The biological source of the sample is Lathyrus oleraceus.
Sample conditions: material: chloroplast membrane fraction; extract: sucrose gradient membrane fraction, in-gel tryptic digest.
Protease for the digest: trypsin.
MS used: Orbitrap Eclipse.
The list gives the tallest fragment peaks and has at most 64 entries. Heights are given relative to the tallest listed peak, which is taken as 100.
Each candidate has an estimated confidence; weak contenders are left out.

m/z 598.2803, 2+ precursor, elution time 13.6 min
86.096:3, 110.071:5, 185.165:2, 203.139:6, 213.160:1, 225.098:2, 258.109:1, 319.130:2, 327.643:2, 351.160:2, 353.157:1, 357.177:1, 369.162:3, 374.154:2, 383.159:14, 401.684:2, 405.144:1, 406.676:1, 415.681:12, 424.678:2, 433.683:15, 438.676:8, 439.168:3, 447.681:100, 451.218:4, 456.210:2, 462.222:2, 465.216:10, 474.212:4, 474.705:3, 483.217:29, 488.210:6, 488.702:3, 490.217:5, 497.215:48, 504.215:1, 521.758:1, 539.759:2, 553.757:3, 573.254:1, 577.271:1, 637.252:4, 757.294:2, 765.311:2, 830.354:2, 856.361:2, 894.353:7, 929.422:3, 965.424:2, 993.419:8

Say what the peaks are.
203.139 is y2, 225.098 is b2, 353.157 is b3, 490.217 is b4, 637.252 is b5, 319.130 is b5 2+, 765.311 is b6, 383.159 is b6 2+, 894.353 is b7, 447.681 is b7 2+, 993.419 is b8, 497.215 is b8 2+, 553.757 is b9 2+, 573.254 is b5-CH4SO, 374.154 is b6-H2O 2+, 830.354 is b7-CH4SO, 438.676 is b7-H2O 2+, 439.168 is b7-NH3 2+, 929.422 is b8-CH4SO, 488.210 is b8-H2O 2+, 488.702 is b8-NH3 2+, 462.222 is a4, 965.424 is a8, 185.165 is internal VI-CO, 213.160 is internal VI, 258.109 is internal QE, 357.177 is internal QEV, 405.144 is internal M(ox)QE, 504.215 is internal M(ox)QEV, 86.096 is imm. L/I, 110.071 is imm. H

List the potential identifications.
HSQHM(ox)QEVIA
ID confidence: 99%
Next best: none in contention

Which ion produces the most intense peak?
That peak, m/z 447.681, is b7 2+: the first 7 residues (HSQHMQE), charge 2+.